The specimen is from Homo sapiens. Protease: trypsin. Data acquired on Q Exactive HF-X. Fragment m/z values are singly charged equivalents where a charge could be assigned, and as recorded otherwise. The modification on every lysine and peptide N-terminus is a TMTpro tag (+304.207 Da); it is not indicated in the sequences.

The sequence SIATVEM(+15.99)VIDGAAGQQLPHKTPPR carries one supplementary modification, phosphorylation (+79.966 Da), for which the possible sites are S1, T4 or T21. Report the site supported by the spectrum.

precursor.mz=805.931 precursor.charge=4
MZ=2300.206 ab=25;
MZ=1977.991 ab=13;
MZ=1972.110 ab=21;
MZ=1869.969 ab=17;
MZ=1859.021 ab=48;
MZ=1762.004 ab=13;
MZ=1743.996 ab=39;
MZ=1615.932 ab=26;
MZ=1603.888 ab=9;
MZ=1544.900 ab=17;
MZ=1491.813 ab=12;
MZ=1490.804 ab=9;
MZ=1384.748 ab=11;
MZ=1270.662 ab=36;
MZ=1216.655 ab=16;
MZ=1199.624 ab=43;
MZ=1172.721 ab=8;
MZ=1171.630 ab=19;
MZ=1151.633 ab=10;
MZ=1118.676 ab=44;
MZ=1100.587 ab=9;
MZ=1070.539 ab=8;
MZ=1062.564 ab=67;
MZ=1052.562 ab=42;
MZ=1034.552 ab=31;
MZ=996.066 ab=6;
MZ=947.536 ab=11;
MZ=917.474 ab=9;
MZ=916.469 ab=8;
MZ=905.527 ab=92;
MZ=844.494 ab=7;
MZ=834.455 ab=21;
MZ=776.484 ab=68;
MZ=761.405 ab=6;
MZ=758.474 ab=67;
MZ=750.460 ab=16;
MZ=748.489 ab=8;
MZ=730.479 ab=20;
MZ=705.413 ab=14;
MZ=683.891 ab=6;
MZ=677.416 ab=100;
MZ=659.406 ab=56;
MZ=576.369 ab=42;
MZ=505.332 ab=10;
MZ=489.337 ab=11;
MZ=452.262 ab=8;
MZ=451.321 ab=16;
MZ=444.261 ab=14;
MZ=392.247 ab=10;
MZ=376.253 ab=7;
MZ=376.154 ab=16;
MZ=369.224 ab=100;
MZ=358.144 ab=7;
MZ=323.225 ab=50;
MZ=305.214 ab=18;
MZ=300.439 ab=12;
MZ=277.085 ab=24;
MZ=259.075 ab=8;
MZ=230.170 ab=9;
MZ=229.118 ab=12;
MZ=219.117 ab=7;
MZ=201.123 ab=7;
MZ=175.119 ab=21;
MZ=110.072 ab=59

The signal assigned to b4 at 677.416, b5 at 776.484 and b6 at 905.527 is compatible with T21 and not with T4. The assignment to T21 agrees with b4 at 677.416, b5 at 776.484 and b6 at 905.527, while the assignment to S1 does not. The modification is on T21: SIATVEM(+15.99)VIDGAAGQQLPHKT(+79.97)PPR.

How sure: 0.99
Fragment annotation:
- 175.119: y1 +R
- 369.224: y3 +PP
- 1216.655: y7
- 392.247: b1 +S
- 505.332: b2 +I
- 576.369: b3 +A
- 677.416: b4 +T
- 776.484: b5 +V
- 905.527: b6 +E
- 1052.562: b7 +M(+15.99)
- 1151.633: b8 +V
- 452.262: y4-98
- 1118.676: y7-98
- 1199.624: y7-17
- 1544.900: y11-98
- 1615.932: y12-98
- 1743.996: y14-98
- 1859.021: y15-98
- 1972.110: y16-98
- 659.406: b4-18
- 758.474: b5-18
- 1034.552: b7-18
- 748.489: a5
- 201.123: internal TV
- 229.118: internal VE
- 259.075: internal EM(+15.99)-18
- 277.085: internal EM(+15.99)
- 358.144: internal VEM(+15.99)-18
- 376.154: internal VEM(+15.99)
- 110.072: imm(H)
- 305.214: whole tag